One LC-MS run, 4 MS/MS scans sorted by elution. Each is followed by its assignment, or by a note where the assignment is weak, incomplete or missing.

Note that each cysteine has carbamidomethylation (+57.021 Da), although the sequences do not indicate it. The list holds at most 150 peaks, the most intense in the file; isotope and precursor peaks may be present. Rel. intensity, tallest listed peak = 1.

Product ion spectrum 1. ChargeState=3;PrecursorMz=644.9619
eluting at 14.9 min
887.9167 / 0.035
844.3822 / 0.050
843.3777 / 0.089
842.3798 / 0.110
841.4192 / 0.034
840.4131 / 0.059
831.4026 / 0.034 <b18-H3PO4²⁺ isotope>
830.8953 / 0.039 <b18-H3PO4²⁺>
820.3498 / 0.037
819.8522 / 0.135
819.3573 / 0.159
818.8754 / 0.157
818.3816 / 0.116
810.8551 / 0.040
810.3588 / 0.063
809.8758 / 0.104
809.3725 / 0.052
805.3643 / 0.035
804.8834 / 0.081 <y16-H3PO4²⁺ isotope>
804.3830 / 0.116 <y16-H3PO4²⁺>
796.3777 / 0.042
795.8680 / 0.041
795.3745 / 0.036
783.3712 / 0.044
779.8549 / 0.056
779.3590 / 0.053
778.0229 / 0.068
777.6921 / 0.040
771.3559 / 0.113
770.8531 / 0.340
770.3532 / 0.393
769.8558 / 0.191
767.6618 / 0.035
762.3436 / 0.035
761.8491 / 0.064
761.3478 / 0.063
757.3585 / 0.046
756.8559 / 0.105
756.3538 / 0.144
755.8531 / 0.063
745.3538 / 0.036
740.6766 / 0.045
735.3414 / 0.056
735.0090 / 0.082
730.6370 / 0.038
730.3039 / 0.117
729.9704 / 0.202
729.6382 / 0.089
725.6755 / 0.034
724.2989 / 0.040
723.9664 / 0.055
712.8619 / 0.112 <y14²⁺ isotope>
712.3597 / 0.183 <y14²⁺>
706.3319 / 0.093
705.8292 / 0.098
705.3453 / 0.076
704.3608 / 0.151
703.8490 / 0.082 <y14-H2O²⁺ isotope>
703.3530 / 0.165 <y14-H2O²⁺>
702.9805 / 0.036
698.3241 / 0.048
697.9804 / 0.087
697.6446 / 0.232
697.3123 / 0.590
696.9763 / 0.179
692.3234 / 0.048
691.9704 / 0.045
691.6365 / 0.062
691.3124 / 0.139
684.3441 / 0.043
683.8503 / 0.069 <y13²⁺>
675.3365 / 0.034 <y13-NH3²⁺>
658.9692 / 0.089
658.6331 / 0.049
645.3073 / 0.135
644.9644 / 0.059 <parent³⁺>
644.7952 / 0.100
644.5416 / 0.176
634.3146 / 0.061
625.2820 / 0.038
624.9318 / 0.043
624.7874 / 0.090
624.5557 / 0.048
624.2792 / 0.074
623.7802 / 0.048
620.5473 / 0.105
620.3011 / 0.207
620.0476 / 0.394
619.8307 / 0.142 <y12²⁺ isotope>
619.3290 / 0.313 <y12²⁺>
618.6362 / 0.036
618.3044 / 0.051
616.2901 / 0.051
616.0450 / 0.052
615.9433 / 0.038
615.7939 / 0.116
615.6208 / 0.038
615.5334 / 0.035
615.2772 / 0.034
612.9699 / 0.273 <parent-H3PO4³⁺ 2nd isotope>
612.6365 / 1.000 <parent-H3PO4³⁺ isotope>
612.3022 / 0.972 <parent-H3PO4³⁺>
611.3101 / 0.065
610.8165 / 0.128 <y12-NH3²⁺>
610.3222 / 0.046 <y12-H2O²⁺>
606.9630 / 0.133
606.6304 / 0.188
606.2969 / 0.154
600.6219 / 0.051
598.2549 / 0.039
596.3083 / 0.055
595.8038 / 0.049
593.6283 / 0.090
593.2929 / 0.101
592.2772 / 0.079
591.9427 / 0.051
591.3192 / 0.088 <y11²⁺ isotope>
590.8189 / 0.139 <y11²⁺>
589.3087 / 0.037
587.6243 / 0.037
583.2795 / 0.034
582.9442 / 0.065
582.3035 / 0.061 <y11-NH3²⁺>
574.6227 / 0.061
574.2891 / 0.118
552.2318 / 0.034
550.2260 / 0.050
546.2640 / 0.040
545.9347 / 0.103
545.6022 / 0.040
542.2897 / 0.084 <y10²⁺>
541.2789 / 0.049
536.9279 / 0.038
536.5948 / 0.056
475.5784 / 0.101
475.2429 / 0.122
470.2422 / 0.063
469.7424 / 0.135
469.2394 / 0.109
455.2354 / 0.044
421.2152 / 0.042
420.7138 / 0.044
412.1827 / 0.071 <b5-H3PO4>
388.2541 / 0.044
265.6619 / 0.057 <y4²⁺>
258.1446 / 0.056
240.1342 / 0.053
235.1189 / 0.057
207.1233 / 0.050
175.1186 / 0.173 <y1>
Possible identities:
  GGLS(ph)DGEGPPGGRGEAQRR (90%)
Bond coverage: 7 of 18

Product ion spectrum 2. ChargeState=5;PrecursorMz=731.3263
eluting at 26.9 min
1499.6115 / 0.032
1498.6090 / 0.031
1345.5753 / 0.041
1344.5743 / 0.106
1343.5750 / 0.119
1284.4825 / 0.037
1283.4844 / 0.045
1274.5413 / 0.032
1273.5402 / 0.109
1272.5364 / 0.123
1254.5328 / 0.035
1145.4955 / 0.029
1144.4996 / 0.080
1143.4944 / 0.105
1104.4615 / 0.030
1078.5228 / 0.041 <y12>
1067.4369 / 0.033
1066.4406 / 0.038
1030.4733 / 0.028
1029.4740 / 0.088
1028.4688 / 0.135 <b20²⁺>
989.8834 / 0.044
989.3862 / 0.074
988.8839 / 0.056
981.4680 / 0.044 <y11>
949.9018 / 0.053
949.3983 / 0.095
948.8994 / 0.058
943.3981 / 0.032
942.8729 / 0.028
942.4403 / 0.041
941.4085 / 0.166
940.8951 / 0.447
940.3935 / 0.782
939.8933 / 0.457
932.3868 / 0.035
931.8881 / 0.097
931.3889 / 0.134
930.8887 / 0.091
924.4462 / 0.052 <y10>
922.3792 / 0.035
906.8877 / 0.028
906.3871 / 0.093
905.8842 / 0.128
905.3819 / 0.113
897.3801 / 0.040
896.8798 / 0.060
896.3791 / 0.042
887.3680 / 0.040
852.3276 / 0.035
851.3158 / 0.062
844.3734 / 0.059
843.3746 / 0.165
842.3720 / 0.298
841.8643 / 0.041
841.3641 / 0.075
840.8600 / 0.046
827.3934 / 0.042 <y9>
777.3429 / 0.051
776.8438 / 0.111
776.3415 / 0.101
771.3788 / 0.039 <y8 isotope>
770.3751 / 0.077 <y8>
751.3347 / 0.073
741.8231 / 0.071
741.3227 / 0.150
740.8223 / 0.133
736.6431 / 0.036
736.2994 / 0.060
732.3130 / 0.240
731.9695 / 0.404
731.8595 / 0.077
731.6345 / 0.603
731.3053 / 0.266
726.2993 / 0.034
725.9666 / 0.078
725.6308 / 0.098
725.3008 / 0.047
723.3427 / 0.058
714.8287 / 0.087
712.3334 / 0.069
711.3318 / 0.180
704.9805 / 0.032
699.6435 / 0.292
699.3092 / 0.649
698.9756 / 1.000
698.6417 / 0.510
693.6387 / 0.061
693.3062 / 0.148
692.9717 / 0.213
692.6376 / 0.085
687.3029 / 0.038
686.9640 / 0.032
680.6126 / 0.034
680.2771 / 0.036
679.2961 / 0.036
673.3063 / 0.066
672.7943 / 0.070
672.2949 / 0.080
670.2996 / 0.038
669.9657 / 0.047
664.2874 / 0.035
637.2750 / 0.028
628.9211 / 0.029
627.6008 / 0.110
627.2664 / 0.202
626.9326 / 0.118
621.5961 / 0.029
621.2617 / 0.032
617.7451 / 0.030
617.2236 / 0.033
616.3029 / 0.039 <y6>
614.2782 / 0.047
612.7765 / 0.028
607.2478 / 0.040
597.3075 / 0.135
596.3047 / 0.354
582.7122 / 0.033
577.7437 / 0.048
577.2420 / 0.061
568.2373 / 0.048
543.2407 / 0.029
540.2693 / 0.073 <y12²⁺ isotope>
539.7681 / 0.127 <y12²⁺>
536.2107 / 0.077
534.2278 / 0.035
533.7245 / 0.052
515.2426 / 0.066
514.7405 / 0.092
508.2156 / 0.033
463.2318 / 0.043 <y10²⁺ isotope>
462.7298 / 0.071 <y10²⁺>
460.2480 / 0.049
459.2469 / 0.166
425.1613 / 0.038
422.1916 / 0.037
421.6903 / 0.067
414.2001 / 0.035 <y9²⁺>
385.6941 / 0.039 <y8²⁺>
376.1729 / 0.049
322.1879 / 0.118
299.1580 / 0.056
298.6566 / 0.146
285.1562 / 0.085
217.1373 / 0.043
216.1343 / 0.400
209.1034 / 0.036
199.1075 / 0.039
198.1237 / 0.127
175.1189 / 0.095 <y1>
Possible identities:
  RDSDM(ox)ASHIQQPGGHGNPGPAPS(ph)PSPGPGPGPGASER (25%)
  RDSDM(ox)ASHIQQPGGHGNPGPAPSPS(ph)PGPGPGPGASER (15%)
  RDSDM(ox)AS(ph)HIQQPGGHGNPGPAPSPSPGPGPGPGASER (15%)
  another sequence or form (45%)

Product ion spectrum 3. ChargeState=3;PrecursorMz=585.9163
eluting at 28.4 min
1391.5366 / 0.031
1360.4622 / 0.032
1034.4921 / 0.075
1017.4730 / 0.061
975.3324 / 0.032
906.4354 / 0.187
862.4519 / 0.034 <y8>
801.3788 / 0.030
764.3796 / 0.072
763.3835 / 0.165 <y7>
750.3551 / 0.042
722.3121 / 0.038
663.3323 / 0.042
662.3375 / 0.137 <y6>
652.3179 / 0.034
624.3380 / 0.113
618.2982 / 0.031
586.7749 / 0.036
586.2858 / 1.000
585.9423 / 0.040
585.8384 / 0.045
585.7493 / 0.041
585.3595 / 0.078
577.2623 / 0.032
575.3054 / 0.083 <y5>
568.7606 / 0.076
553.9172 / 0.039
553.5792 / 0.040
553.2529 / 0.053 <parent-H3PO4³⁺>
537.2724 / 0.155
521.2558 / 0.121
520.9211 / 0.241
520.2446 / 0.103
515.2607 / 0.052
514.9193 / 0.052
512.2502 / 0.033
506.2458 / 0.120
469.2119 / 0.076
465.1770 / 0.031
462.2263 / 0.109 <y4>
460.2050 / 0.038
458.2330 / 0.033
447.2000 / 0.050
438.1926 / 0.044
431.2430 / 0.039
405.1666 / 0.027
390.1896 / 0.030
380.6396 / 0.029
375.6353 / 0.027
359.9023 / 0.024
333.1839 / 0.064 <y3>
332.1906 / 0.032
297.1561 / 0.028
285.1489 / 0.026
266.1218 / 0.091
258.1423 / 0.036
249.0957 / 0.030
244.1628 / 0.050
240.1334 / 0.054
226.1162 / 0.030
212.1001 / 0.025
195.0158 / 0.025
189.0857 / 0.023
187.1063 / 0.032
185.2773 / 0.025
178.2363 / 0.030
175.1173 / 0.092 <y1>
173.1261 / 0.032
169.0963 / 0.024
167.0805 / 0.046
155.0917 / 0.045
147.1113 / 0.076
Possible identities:
  S(ph)RTAS(ph)GSSVTSLEGTR (15%)
  S(ph)RTASGS(ph)SVTSLEGTR (15%)
  SRTAS(ph)GS(ph)SVTSLEGTR (10%)
  S(ph)RTASGSS(ph)VTSLEGTR (10%)
  another sequence or form (50%)

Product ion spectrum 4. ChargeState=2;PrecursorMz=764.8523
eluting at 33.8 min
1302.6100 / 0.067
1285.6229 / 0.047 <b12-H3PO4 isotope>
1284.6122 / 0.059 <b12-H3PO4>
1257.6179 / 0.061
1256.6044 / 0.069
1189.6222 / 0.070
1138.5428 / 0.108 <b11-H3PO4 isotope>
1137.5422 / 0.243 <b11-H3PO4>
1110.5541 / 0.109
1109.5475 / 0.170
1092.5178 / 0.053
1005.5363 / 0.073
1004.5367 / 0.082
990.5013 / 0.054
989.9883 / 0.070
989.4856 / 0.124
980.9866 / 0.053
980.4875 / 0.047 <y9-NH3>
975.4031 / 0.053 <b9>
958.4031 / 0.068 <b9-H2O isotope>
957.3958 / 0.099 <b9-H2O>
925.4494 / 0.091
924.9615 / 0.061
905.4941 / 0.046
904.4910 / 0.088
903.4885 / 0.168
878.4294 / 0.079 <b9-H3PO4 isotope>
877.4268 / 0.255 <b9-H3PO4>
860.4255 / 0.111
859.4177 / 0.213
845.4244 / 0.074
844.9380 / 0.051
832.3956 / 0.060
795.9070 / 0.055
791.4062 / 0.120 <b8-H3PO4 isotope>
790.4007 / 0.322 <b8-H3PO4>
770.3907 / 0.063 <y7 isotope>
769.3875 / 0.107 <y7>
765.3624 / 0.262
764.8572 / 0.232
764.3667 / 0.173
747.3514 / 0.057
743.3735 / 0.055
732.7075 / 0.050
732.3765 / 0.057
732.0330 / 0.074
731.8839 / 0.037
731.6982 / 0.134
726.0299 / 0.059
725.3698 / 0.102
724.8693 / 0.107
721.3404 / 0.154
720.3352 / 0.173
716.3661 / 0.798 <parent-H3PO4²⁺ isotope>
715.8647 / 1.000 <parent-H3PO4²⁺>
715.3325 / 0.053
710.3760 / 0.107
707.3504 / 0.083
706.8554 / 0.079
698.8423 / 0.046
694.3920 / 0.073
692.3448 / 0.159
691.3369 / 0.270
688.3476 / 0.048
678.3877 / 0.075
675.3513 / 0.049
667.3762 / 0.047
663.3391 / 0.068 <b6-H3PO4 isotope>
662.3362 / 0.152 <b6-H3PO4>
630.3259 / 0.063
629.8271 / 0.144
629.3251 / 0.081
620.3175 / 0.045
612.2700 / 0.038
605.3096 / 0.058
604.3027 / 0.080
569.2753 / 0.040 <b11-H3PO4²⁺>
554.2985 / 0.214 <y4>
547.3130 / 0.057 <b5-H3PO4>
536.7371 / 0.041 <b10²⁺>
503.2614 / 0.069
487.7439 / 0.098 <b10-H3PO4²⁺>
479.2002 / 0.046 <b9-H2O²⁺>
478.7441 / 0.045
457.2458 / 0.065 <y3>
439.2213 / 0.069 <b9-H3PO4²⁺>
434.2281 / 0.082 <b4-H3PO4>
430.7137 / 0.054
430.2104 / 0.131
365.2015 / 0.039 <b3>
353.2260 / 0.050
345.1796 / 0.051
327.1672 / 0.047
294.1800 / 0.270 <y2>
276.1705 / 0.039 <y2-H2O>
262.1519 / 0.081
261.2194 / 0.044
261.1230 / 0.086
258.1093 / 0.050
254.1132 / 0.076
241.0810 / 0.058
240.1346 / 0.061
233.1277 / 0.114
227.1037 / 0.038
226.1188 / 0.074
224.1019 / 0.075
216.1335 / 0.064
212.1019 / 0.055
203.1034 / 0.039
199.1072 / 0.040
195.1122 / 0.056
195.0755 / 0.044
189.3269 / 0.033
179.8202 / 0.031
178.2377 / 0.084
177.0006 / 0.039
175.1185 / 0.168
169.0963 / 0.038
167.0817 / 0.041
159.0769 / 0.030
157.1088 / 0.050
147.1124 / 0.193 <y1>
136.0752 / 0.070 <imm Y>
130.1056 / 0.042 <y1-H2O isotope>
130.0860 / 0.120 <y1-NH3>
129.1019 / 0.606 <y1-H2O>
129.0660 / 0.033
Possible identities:
  RHAS(ph)LDGASPYFK (98%)
Bond coverage: 6 of 12

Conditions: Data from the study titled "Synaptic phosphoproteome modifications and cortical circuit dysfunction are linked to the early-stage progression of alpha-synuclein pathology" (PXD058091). Sample from Mus musculus. Mice were injected in the cortex or striatum with mouse alpha-synuclein preformed fibrils (PFFs) or monomeric alpha-synuclein as control to model early synucleinopathy. Phosphoproteomics of sensorimotor cortex homogenates 3 months post-injection compares PFF- versus monomer-injected animals for each injection site. Experimental condition: strain: C57; material: sensorimotor cortex homogenate; treatment: alpha-synuclein preformed fibrils; time: 3 months post-injection; extract: phosphopeptide enrichment (PolyMAC). The proteins were cleaved with trypsin. Setup: Orbitrap Fusion Lumos, HCD.